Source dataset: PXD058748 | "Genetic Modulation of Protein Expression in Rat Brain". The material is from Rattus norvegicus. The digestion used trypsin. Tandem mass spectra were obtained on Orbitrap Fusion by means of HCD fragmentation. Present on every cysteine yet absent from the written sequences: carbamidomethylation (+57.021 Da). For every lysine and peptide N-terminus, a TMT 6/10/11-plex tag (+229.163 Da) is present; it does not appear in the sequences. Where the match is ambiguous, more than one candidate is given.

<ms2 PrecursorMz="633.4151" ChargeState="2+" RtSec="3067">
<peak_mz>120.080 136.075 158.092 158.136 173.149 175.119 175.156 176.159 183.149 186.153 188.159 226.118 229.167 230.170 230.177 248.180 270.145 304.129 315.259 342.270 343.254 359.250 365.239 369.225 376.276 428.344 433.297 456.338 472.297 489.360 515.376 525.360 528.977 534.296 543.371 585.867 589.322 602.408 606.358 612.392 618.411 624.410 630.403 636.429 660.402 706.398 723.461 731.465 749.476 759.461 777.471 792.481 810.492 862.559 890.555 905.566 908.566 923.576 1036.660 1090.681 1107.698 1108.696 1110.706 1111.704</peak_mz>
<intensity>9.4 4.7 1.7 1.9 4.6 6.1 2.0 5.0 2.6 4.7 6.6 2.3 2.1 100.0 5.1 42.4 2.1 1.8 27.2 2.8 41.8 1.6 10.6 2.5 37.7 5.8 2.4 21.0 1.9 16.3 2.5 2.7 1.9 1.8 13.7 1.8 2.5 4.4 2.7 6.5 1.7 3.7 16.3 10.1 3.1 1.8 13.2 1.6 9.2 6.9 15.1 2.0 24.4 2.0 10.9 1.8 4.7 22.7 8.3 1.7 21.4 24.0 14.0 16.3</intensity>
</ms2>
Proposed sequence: LLSSFLK - low, 50%; else LISSFLK - low, 50%
These differ only by I and L, which have the same mass.
Peak annotations (top candidate): 120.080 -> immonium F, 230.170 -> tag ion, 315.259 -> a1, 343.254 -> b1, 359.250 -> y1-NH3, 376.276 -> y1, 428.344 -> a2, 456.338 -> b2, 489.360 -> y2, 515.376 -> a3, 525.360 -> b3-H2O, 543.371 -> b3, 602.408 -> a4, 612.392 -> b4-H2O, 624.410 -> p-H2O++, 630.403 -> b4, 636.429 -> y3, 723.461 -> y4, 749.476 -> a5, 759.461 -> b5-H2O, 777.471 -> b5, 792.481 -> y5-H2O, 810.492 -> y5, 862.559 -> a6, 890.555 -> b6, 905.566 -> y6-H2O, 923.576 -> y6